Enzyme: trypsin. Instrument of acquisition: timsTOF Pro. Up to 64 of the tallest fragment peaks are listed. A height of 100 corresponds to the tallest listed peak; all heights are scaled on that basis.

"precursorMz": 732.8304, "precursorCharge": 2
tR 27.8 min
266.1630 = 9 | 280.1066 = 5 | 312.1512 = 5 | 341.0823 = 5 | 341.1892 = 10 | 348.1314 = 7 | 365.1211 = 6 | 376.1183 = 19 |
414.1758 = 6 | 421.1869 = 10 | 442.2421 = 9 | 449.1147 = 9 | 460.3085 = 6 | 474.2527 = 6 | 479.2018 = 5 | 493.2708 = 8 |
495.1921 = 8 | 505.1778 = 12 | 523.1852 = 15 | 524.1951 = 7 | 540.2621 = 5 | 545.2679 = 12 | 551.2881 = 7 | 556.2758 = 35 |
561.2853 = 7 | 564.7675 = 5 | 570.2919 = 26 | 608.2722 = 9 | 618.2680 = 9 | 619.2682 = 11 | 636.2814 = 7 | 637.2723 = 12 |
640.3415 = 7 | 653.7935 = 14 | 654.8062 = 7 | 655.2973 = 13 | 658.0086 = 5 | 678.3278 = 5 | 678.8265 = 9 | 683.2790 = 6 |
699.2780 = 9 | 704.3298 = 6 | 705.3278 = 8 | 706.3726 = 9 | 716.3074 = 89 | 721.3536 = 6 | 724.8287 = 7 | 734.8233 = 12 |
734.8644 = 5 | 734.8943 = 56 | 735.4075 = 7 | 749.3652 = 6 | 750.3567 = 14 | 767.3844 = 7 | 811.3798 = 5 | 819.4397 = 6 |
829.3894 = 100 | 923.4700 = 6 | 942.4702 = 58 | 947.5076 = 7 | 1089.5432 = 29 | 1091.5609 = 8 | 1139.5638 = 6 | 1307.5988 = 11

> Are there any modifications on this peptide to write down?
Yes, it is modified: carbamidomethylation on C4 and carbamidomethylation on C8.

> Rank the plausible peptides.
  GTGC[+57.0215]FLLC[+57.0215]NTGHK	99%

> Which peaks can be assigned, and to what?
- 829.3894: y7
- 716.3074: y6
- 942.4702: y8
- 556.2758: y5
- 1089.5432: y9
- 376.1183: b4
- 523.1852: b5
- 653.7935: y11²⁺
- 505.1778: b5-H2O
- 545.2679: y9²⁺
- 421.1869: int. C[+57.0215]FL
- 341.1892: y3
- 699.2780: y6-NH3
- 442.2421: y4
- 618.2680: b6-H2O
- 636.2814: b6
- 348.1314: a4
- 365.1211: int. GC[+57.0215]F
- 749.3652: b7
- 704.3298: y12²⁺
- 811.3798: y7-H2O

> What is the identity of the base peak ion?
The signal at m/z 829.3894 corresponds to y7, namely the last 7 residues (LCNTGHK), charge 1+.

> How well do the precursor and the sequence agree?
A theoretical m/z of 732.8398 puts the error at -12.8 ppm.